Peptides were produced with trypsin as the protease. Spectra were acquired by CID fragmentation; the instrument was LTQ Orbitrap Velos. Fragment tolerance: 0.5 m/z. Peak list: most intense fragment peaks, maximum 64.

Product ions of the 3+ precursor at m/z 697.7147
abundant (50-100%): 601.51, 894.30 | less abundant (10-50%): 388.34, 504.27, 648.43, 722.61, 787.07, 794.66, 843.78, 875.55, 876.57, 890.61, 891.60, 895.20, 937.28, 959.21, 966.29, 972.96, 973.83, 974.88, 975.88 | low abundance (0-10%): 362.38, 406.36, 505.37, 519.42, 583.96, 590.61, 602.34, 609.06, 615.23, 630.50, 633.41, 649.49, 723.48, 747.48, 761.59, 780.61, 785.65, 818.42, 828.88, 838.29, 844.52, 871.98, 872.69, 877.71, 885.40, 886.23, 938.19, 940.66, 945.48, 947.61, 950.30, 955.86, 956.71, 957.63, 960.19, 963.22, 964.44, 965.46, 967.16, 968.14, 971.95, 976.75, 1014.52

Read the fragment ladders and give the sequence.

Precursor record: m/z 697.7147 | charge 3+ | neutral mass 2090.122 Da.

y ions: C-terminus first, starting mass water plus a proton (19.018):
y ion 504.27: +485.25 = residues not identified by this step
y ion 633.41: +129.14 = E
y ion 747.48: +114.07 = N
y ion 818.42: +70.94 = A
y ion 875.55: +57.13 = G
Gap between the last y ion and the whole peptide (MH+): 1215.58 = residues not identified by this step

b series read N-terminus first; origin at a proton (1.007):
b1 406.36: +405.35 = T with the terminal +304.21
b2 519.42: +113.06 = L/I
b3 648.43: +129.01 = E
b4 761.59: +113.16 = L/I
b5 890.61: +129.02 = E
b6 947.61: +57.00 = G

Across the two ladders, b 947.61 to the complement of y 875.55: 268.98 = a gap, perhaps L/I + R

Together the steps give [+304.2054]-TLELEG{268.98}GANE{485.25}, with each open stretch written as its mass. L stands for leucine or isoleucine, which have the same mass.

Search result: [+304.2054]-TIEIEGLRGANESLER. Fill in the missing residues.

268.98: LR, 269.185 by calculation
485.25: SLER, 485.260 by calculation
Peptide mass: 2090.127 Da (calculated).

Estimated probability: 99%
Explained peaks: 894.30: b_14^2; 601.51: y_11^2; 722.61: y_13^2; 843.78: y_15^2; 875.55: y_8; 648.43: b_3; 504.27: y_4; 890.61: b_5; 794.66: b_12^2; 959.21: b_15^2; 787.07: y_14^2; 876.57: y_8 M+1; 891.60: b_5 M+1; 761.59: b_4; 406.36: b_1; 947.61: b_6; 630.50: b_3-H2O; 505.37: y_4 M+1; 609.06: b_8^2; 818.42: y_7; 649.49: b_3 M+1; 519.42: b_2; 747.48: y_6; 633.41: y_5